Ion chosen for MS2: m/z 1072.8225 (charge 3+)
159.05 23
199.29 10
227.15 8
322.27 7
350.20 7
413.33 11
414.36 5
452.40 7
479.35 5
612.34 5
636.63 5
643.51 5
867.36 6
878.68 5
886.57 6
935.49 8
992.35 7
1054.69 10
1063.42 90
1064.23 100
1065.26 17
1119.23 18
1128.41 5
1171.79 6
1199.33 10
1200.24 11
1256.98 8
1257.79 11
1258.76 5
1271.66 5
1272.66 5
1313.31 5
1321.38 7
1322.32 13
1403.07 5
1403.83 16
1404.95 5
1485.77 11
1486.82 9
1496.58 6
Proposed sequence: LIWYEDGSQPPC[Carbamidomethyl]LASEVGTNNC[Carbamidomethyl]IC[Carbamidomethyl]PAHK
Assignment confidence: probable
Modified residues: carbamidomethylation on C12, carbamidomethylation on C22 and carbamidomethylation on C24; Elemental formula: C138H210N38O45S3; Calculated mass: 3215.4474 Da; Precursor error: -0.5 ppm; Explained intensity: 43%; Source protein: Serine decarboxylase (SDC, Q9MA74)
Assignments: 159.05 -> imm. W | 199.29 -> a2 | 227.15 -> b2 | 413.33 -> b3 | 452.40 -> y4 | 612.34 -> y5 | 636.63 -> y11²⁺ | 867.36 -> y7-H2O | 935.49 -> y25³⁺ | 1063.42 -> y19²⁺ | 1171.79 -> b10-H2O | 1199.33 -> y22²⁺ | 1256.98 -> y23²⁺ | 1271.66 -> y11 | 1272.66 -> y11 isotope | 1321.38 -> y24²⁺ | 1403.07 -> y25²⁺

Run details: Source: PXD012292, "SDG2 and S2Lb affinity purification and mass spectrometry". Organism: Arabidopsis thaliana. Conditions of this sample: material: seedlings; time: 10 days old. Proteolytic enzyme: trypsin. Run on Orbitrap Fusion. Fragments were measured at unit resolution, so match them within 0.5 m/z.